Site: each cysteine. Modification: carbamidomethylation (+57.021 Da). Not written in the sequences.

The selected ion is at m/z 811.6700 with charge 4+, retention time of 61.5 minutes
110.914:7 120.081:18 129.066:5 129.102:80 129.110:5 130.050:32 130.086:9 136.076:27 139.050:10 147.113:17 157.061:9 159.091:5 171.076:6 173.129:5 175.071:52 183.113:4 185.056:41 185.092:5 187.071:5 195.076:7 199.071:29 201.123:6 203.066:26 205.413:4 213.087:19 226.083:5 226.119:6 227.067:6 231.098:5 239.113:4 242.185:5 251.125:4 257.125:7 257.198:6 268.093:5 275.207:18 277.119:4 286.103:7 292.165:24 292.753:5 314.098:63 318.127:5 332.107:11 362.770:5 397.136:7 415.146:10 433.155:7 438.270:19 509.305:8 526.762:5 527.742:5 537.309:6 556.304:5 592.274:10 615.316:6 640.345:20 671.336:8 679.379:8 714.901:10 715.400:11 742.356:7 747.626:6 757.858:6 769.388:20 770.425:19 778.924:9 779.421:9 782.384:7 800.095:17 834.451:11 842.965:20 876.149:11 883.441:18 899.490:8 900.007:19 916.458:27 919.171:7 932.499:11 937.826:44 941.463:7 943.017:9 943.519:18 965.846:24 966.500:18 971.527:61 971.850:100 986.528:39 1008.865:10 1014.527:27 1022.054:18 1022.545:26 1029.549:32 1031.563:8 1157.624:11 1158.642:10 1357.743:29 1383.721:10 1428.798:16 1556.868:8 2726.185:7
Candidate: DSETGENIRQAASSLQQASLKLFEMAYKK
Confidence: 90%
Modified residues: none | Molecular formula: C139H227N39O48S | Calculated monoisotopic mass: 3242.6241 Da | Precursor error: +8.2 ppm | Cleavages seen: 21 of 28 | Neutral mass: 3242.651 Da | Order taken from the database: D1-S2, G5-I8, R9-A11, S19-L20
Explained peaks: 129.102 (y1-H2O), 314.098 (b3-H2O), 971.527 (y26 3+), 175.071 (a2), 937.826 (y25 3+), 185.056 (b2-H2O), 986.528 (y17 2+), 1029.549 (y8), 1357.743 (y11), 136.076 (imm Y), 1014.527 (y27 3+), 916.458 (y7), 203.066 (b2), 292.165 (internal YK), 640.345 (y5), 769.388 (y6), 842.965 (y14 2+), 770.425 (y13-NH3 2+), 438.270 (y3), 213.087 (internal ET-H2O), 120.081 (imm F), 943.519 (y16 2+ isotope), 275.207 (y2), 1022.054 (y18 2+), 147.113 (y1), 800.095 (y21 3+), 1428.798 (y12), 1157.624 (y9), 715.400 (y12 2+ isotope), 834.451 (y14-NH3 2+), 332.107 (b3), 592.274 (b11-H2O 2+), 714.901 (y12 2+), 415.146 (b4-H2O), 130.086 (y1-NH3), 779.421 (y13 2+ isotope), 943.017 (y16 2+), 778.924 (y13 2+), 899.490 (y15 2+), 1556.868 (y13), 679.379 (y11 2+), 509.305 (y4), 433.155 (b4), 257.125 (internal QQ), 257.198 (y2-H2O), 201.123 (internal SL), 173.129 (internal SL-CO), 187.071 (internal GE), 318.127 (internal SET), 231.098 (internal ET), 242.185 (internal LK), 277.119 (internal FE), 183.113 (internal SL-H2O)

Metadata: Taxon: Homo sapiens. Proteolytic enzyme: trypsin. Fragmented by HCD.